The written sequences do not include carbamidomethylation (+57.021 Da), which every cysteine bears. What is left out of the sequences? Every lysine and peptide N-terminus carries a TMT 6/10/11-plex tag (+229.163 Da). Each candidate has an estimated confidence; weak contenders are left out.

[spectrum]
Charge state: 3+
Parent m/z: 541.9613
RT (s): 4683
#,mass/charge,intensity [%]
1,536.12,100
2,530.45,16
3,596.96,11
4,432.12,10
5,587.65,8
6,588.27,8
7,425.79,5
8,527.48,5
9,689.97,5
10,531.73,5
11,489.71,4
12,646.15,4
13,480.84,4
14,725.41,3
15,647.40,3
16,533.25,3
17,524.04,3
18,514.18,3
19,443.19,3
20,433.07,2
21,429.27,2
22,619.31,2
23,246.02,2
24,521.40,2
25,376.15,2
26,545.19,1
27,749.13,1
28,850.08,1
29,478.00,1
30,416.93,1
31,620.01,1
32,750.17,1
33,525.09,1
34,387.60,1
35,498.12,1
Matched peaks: 432.12 [y3], 646.15 [y5], 524.04 [y9 2+], 425.79 [b6 2+], 489.71 [b7 2+], 596.96 [b9 2+], 689.97 [b10 2+], 725.41 [b11 2+], 480.84 [b7-H2O 2+], 536.12 [precursor-H2O 3+], 433.07 [y3 M+1]
Interpretation: LSFGDTQTIWAR
Est. probability: 99%
PTMs: only the fixed ones | Molecular formula: C71[13C]4H115N18[15N]O21 | Theoretical neutral mass: 1622.8619 Da | Share of listed intensity explained: 68%

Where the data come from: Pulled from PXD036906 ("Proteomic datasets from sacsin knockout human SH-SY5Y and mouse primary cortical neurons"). Organism: Mus musculus. For digestion, trypsin was used. Ion dissociation was performed by CID. The fragment scans are low resolution (about ±0.5 m/z).